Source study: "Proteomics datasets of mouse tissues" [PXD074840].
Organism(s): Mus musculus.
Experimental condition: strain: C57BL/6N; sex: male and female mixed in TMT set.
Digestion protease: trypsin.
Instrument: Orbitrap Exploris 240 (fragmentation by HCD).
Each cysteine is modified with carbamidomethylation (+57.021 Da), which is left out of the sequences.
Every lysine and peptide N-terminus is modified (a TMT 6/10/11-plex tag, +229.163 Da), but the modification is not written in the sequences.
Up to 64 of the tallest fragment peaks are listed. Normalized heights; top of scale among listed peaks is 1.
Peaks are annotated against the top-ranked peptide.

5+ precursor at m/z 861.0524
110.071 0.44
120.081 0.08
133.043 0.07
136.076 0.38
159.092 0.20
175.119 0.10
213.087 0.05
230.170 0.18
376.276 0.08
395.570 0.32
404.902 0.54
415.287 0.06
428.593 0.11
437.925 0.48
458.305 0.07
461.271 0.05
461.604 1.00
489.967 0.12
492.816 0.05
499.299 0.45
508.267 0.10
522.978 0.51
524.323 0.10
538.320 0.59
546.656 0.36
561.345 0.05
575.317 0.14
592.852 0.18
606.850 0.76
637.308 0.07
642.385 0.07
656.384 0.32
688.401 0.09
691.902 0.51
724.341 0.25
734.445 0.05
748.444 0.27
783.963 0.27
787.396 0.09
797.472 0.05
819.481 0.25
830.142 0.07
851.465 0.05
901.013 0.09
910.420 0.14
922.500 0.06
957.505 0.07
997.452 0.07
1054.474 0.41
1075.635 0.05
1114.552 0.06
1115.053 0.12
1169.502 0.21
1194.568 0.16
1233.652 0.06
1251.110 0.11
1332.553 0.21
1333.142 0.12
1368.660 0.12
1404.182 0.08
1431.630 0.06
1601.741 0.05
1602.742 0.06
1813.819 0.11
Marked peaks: 110.071: imm H, 120.081: imm F, 133.043: imm C(cam), 136.076: imm Y, 159.092: imm W, 175.119: y1, 213.087: PD internal, 230.170: intact tag, 404.902: b7+++, 415.287: GK internal, 437.925: b8+++, 458.305: b5++, 461.604: b9+++, 499.299: b10+++, 508.267: y3, 522.978: b11+++, 538.320: b6++, 546.656: b12+++, 575.317: CGK internal, 606.850: b7++, 637.308: y4, 656.384: b8++, 688.401: LCGK internal, 691.902: b9++, 724.341: y5, 748.444: b10++, 783.963: b11++, 819.481: b12++, 830.142: b17+++, 901.013: b13++, 910.420: y6, 997.452: y7, 1054.474: y8, 1075.635: b6, 1114.552: y17++, 1115.053: y17++ M+1, 1169.502: y9, 1194.568: y18++, 1251.110: y19++, 1332.553: y10, 1431.630: y11, 1601.741: y13, 1602.742: y13 M+1, 1813.819: y15
Match: KGVTACHVALAAYLCGKPDVAVYDGSWSEWFR (confidence 99%)
PTMs: only the fixed ones | Theoretical neutral mass: 4300.2170 Da | Error: +2.0 ppm | Intensity explained: 85% | Bond coverage: 23 of 31 | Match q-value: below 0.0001 | Species: Mus musculus | Measured neutral mass: 4300.226 Da